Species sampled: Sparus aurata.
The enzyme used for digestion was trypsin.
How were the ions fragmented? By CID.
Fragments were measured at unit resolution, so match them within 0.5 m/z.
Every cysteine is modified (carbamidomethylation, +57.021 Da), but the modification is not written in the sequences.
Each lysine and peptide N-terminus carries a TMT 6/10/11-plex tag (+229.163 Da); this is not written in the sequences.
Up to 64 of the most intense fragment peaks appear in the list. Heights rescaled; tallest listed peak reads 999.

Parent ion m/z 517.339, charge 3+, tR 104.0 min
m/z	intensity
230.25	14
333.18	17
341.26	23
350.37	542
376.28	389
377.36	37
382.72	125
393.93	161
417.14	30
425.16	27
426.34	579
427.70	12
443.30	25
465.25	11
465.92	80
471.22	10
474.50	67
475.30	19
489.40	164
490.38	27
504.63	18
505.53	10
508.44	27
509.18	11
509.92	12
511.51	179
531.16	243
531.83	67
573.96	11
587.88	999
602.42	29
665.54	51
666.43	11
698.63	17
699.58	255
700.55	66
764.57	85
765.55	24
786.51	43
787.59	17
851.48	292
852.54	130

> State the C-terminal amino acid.
Lysine, i.e. K.

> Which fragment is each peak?
y1 +K: 376.28
y2 +I: 489.40
y3 +L: 602.42
y4 +P: 699.58
y4(2+): 350.37
y5 +S: 786.51
y5(2+): 393.93
y6(2+) +V: 443.30
b5: 665.54
b6 +V: 764.57
b6(2+): 382.72
b7 +S: 851.48
b7(2+): 426.34
b9(2+) +PL: 531.16
b10(2+) +I: 587.88
b8-18(2+): 465.92
parent-18(3+): 511.51
y1+i: 377.36
y2+i: 490.38
b5+i: 666.43
y4+i: 700.55
b6+i: 765.55
y5+i: 787.59
b7+i: 852.54

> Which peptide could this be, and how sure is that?
  APPVAVSPLIK, probability 0.99

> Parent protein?
ATP synthase F(0) complex subunit e, mitochondrial (ATP5I, A0A0F6MX52), residues 2 to 12.

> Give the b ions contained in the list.
b5, b6, b7, b9 and b10.

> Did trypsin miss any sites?
Missed sites: 0.